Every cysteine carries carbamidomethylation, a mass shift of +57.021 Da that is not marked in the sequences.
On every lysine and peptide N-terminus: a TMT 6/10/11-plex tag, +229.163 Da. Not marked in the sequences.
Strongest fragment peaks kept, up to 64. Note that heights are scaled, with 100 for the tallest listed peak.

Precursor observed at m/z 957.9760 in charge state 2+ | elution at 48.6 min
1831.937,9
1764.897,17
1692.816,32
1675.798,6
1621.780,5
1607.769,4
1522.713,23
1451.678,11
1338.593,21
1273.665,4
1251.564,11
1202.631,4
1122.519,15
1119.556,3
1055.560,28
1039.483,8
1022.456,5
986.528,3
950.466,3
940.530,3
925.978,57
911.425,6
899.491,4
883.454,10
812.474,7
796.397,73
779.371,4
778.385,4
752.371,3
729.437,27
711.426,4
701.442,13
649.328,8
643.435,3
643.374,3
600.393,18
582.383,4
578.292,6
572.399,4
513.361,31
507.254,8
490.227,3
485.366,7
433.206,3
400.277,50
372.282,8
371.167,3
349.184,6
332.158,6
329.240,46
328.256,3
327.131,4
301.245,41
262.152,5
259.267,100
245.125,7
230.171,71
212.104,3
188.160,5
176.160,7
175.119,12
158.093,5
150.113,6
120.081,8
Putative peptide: VALSEM(+15.99)QDFAAGTSSR (confidence 0.99)
PTMs: oxidation on M6
Formula: C77[13C]4H132N21[15N]O29S
Explained intensity: 75%
Cleavages seen: 14 of 15
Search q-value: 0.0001
Protein match: Aerobic glycerol-3-phosphate dehydrogenase (glpD, P18158)
Organism: Bacillus subtilis
Observed mass: 1913.937 Da
Marked peaks:
- 796.397: y8
- 230.171: whole tag
- 925.978: precursor-CH4SO^2
- 400.277: b2
- 329.240: b1
- 301.245: a1
- 513.361: b3
- 1055.560: b8-CH4SO
- 729.437: b5
- 1522.713: y15-CH4SO
- 1338.593: y13-CH4SO
- 600.393: b4
- 1122.519: y11-CH4SO
- 701.442: a5
- 175.119: y1
- 1451.678: y14-CH4SO
- 1251.564: y12-CH4SO
- 1039.483: y10
- 120.081: F immonium
- 507.254: y5
- 649.328: y7
- 372.282: a2
- 485.366: a3
- 245.125: y2-NH3
- 812.474: b6-CH4SO
- 349.184: y3
- 578.292: y6
- 911.425: y9
- 332.158: y3-NH3
- 1022.456: y10-NH3
- 158.093: y1-NH3
- 262.152: y2
- 572.399: a4
- 1202.631: b9-CH4SO
- 779.371: y8-NH3
- 778.385: y8-H2O
- 582.383: b4-H2O
- 1273.665: b10-CH4SO
- 711.426: b5-H2O
- 490.227: y5-NH3
- 433.206: y4-NH3
- 940.530: b7-CH4SO
- 1119.556: b8
- 986.528: b7-H2O

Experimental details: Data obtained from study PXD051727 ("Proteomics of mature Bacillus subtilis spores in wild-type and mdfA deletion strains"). Organism of origin: Bacillus subtilis PY79. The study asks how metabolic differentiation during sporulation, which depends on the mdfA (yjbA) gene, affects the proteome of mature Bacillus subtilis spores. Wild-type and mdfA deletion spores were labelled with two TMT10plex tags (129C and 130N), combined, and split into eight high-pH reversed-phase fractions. Experimental condition: strain: PY79; material: mature spores; extract: high pH reversed-phase peptide fraction; fraction: 3. The proteins underwent trypsin digestion. The peptides were measured on Orbitrap Fusion.